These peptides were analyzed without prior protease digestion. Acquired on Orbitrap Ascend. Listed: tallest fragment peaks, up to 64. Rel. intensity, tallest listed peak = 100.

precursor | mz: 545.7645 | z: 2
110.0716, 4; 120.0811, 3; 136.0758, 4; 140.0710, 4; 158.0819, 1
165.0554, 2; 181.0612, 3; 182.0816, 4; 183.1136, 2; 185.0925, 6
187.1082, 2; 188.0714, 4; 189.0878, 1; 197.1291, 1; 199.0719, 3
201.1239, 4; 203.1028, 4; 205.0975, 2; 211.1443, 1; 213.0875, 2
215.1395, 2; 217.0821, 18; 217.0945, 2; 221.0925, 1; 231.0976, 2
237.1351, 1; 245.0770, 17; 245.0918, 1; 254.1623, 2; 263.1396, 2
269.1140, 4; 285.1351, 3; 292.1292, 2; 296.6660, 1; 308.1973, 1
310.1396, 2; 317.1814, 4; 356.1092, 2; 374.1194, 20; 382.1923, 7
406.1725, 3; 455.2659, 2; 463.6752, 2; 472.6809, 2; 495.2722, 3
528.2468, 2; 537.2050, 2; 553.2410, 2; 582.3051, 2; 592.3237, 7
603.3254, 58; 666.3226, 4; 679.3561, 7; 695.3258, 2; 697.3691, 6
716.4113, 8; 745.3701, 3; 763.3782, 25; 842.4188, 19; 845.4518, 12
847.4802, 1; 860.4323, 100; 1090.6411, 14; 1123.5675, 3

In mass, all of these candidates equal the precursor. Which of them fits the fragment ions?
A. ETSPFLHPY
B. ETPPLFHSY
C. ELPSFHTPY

B fits best. The b and y ion matches total 3 for A, 9 for B and 1 for C.

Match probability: 99%
Fragment annotation: 110.0716 imm H, 120.0811 imm F, 136.0758 imm Y, 182.0816 y1, 203.1028 a2, 211.1443 internal PL, 213.0875 b2-H2O, 231.0976 b2, 269.1140 y2, 285.1351 internal FH, 308.1973 internal PPL, 310.1396 b3-H2O, 382.1923 y6++, 406.1725 y3, 455.2659 internal PPLF, 495.2722 internal PLFH, 553.2410 y4, 582.3051 internal PLFHS, 592.3237 internal PPLFH, 666.3226 y5, 679.3561 internal PPLFHS, 745.3701 y6-H2O, 763.3782 y6, 842.4188 y7-H2O, 860.4323 y7
Looks chimeric with: DEEIPRSPF (2+), giving 245.0770 b2, 263.1396 y2, 374.1194 b3, 603.3254 y5, 716.4113 y6, 845.4518 y7